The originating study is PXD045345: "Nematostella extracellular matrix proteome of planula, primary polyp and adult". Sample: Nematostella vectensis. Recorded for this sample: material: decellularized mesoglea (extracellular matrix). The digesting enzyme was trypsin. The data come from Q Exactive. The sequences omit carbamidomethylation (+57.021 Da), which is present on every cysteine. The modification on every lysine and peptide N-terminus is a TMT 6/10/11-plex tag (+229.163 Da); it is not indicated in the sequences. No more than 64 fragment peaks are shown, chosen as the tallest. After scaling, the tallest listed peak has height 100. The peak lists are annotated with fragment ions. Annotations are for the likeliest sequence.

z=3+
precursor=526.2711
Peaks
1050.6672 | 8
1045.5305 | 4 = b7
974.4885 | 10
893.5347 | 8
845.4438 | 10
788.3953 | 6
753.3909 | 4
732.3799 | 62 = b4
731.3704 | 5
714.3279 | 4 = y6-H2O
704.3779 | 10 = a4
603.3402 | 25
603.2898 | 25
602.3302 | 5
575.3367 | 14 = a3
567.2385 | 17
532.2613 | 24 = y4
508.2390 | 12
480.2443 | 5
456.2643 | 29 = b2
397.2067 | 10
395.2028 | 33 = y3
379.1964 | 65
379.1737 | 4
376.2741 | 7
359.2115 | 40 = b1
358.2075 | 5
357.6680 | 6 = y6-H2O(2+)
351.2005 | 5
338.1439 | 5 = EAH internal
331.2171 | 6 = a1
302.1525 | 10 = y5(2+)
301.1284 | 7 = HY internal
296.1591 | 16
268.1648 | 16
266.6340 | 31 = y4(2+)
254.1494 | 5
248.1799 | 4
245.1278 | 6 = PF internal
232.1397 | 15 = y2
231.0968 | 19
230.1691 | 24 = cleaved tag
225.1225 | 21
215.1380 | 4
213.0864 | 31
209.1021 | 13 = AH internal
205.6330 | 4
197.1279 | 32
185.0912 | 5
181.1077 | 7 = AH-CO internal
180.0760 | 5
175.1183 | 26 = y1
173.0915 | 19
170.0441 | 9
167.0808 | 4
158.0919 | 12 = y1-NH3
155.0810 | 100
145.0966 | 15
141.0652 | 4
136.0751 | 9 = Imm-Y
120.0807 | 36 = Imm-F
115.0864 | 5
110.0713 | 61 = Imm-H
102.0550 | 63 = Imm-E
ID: EPFELEAHYGR
Probability: 0.99
Mods: only the fixed ones
Precursor mass error: +1.9 ppm
Bonds covered: 8 of 10
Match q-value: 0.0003
Measured neutral mass: 1575.791 Da
Residues whose order the peaks leave open: F3-E4, L5-E6